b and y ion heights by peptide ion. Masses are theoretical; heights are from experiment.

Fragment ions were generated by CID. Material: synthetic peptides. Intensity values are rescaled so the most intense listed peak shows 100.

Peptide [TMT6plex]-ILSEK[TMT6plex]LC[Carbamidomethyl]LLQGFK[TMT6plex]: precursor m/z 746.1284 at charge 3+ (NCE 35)
343.254 : 14 "b1"
376.276 : 17 "y1"
456.338 : 8 "b2"
515.339 : 12 "b5++"
523.344 : 10 "y2"
543.370 : 5 "b3"
571.881 : 20 "b6++"
580.366 : 51 "y3"
651.896 : 65 "b7++"
672.413 : 23 "b4"
708.424 : 100 "y4"
764.980 : 61 "b9++"
782.986 : 20 "y9++"
821.508 : 32 "y5"
829.010 : 62 "b10++"
847.507 : 6 "y10++"
857.521 : 20 "b11++"
891.023 : 30 "y11++"
931.055 : 16 "b12++"
934.592 : 13 "y6"
947.565 : 49 "y12++"
1029.671 : 2 "b5"
1094.623 : 10 "y7"
1142.755 : 2 "b6"
1207.707 : 3 "y8"
1302.786 : 2 "b7"
1415.870 : 1 "b8"
1528.954 : 2 "b9"
1657.012 : 1 "b10"

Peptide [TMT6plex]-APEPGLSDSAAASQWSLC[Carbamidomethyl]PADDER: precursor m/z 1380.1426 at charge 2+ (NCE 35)
419.188 : 10 "y3"
527.303 : 29 "b3"
605.253 : 3 "y5"
681.377 : 10 "b5"
702.305 : 27 "y6"
767.833 : 2 "y13++"
794.461 : 15 "b6"
838.870 : 6 "y15++"
862.336 : 35 "y7"
881.493 : 5 "b7"
882.386 : 3 "y16++"
939.900 : 5 "y17++"
975.420 : 26 "y8"
983.416 : 3 "y18++"
996.520 : 100 "b8"
1039.958 : 5 "y19++"
1062.452 : 40 "y9"
1068.469 : 5 "y20++"
1083.552 : 21 "b9"
1116.995 : 27 "y21++"
1154.589 : 27 "b10"
1181.516 : 8 "y22++"
1225.626 : 29 "b11"
1230.043 : 44 "y23++"
1248.531 : 44 "y10"
1296.663 : 27 "b12"
1383.695 : 6 "b13"
1463.622 : 29 "y12"
1511.754 : 24 "b14"
1534.659 : 27 "y13"
1605.696 : 18 "y14"
1676.733 : 15 "y15"
1697.833 : 13 "b15"
1763.765 : 95 "y16"
1784.865 : 8 "b16"
1878.792 : 6 "y17"
1897.949 : 10 "b17"
1965.824 : 11 "y18"

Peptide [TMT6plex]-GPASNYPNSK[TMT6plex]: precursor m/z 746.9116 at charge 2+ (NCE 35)
287.192 : 11 "b1"
376.276 : 13 "y1"
384.244 : 3 "b2"
455.282 : 10 "b3"
463.308 : 11 "y2"
519.775 : 3 "y7++"
542.314 : 11 "b4"
555.293 : 2 "y8++"
577.351 : 6 "y3"
603.819 : 9 "y9++"
656.357 : 40 "b5"
674.403 : 100 "y4"
819.420 : 52 "b6"
837.467 : 26 "y5"
916.473 : 2 "b7"
951.510 : 15 "y6"
1030.516 : 9 "b8"
1038.542 : 14 "y7"
1109.579 : 2 "y8"
1117.548 : 6 "b9"
1206.632 : 15 "y9"

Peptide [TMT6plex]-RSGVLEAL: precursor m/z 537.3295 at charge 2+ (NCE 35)
203.139 : 4 "y2"
315.200 : 2 "b4++"
371.742 : 11 "b5++"
386.271 : 2 "b1"
436.264 : 100 "b6++"
445.266 : 3 "y4"
471.782 : 55 "b7++"
473.303 : 3 "b2"
530.325 : 1 "b3"
601.356 : 2 "y6"
629.393 : 5 "b4"
742.477 : 8 "b5"
871.520 : 13 "b6"
942.557 : 5 "b7"

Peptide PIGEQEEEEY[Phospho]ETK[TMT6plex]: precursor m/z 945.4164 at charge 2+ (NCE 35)
376.276 : 32 "y1"
397.208 : 7 "b4"
477.323 : 27 "y2"
525.267 : 8 "b5"
606.366 : 21 "y3"
618.765 : 3 "y7++"
654.309 : 13 "b6"
683.287 : 3 "y8++"
747.316 : 6 "y9++"
783.352 : 17 "b7"
811.837 : 3 "y10++"
840.348 : 17 "y11++"
849.396 : 51 "y4"
896.890 : 100 "y12++"
912.395 : 69 "b8"
978.438 : 16 "y5"
1041.437 : 11 "b9"
1107.481 : 2 "y6"
1236.523 : 4 "y7"
1284.467 : 6 "b10"
1365.566 : 10 "y8"
1413.509 : 8 "b11"
1514.557 : 7 "b12"
1679.689 : 10 "y11"

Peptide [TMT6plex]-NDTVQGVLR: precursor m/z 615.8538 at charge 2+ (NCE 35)
175.119 : 3 "y1"
288.203 : 3 "y2"
344.213 : 11 "b1"
387.271 : 5 "y3"
444.293 : 7 "y4"
459.240 : 78 "b2"
560.288 : 15 "b3"
572.352 : 9 "y5"
659.356 : 22 "b4"
671.420 : 10 "y6"
772.468 : 100 "y7"
787.415 : 23 "b5"
844.436 : 38 "b6"
887.495 : 18 "y8"
943.505 : 44 "b7"
1056.589 : 27 "b8"

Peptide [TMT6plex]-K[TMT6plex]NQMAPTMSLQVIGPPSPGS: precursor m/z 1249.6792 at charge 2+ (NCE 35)
444.209 : 3 "y5"
541.262 : 58 "y6"
587.428 : 6 "b1"
598.283 : 39 "y7"
701.471 : 4 "b2"
711.367 : 18 "y8"
780.936 : 15 "b10++"
810.436 : 6 "y9"
829.530 : 8 "b3"
844.965 : 97 "b11++"
894.499 : 100 "b12++"
938.494 : 6 "y10"
951.041 : 99 "b13++"
960.570 : 23 "b4"
979.552 : 65 "b14++"
1028.078 : 11 "b15++"
1031.607 : 51 "b5"
1051.578 : 3 "y11"
1076.605 : 3 "b16++"
1120.121 : 45 "b17++"
1128.660 : 2 "b6"
1138.610 : 3 "y12"
1168.647 : 5 "b18++"
1197.158 : 11 "b19++"
1229.708 : 4 "b7"
1360.748 : 13 "b8"
1447.780 : 5 "b9"
1467.751 : 7 "y15"
1538.788 : 3 "y16"
1560.864 : 12 "b10"
1688.923 : 18 "b11"
1787.991 : 33 "b12"
1901.075 : 66 "b13"
1958.097 : 43 "b14"

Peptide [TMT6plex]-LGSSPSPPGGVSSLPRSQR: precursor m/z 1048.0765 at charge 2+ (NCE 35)
343.254 : 3 "b1"
400.276 : 6 "b2"
487.308 : 15 "b3"
546.311 : 9 "y4"
574.340 : 15 "b4"
620.841 : 3 "y12++"
643.363 : 6 "y5"
669.368 : 9 "y13++"
756.448 : 6 "y6"
758.425 : 33 "b6"
761.410 : 6 "y15++"
804.926 : 9 "y16++"
843.480 : 12 "y7"
848.442 : 9 "y17++"
853.475 : 6 "b16++"
855.477 : 6 "b7"
876.953 : 9 "y18++"
896.991 : 6 "b17++"
930.512 : 12 "y8"
952.530 : 21 "b8"
961.021 : 39 "b18++"
1009.552 : 9 "b9"
1029.580 : 100 "y9"
1066.573 : 3 "b10"
1086.601 : 6 "y10"
1165.641 : 6 "b11"
1252.673 : 6 "b12"
1337.728 : 15 "y13"
1339.706 : 6 "b13"
1424.760 : 9 "y14"
1452.790 : 18 "b14"
1521.813 : 9 "y15"
1705.943 : 3 "b16"
1921.034 : 12 "b18"